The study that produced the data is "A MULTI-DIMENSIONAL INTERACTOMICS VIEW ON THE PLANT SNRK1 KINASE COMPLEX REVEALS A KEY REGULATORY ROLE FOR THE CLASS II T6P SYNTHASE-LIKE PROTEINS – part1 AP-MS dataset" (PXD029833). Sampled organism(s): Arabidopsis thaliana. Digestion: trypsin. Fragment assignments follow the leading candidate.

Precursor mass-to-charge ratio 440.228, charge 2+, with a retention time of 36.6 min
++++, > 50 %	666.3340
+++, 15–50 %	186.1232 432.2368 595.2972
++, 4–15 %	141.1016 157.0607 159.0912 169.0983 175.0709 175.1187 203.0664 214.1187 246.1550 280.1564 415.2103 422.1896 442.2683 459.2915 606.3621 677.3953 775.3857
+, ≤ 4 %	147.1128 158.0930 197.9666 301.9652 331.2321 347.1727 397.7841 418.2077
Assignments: y1-NH3 (158.0930), imm. W (159.0912), y1 (175.1187), a2 (186.1232), b2 (214.1187), y2 (246.1550), y3-NH3 (415.2103), y3 (432.2368), y4 (595.2972), y5 (666.3340)
Plausible peptides:
1. NVAYWAR, 0.99
PTMs: none
Formula: C41H58N12O10
Calculated mass: 878.4399 Da
Bonds covered: 5 of 6
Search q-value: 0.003
Specificity: one end was not made by the enzyme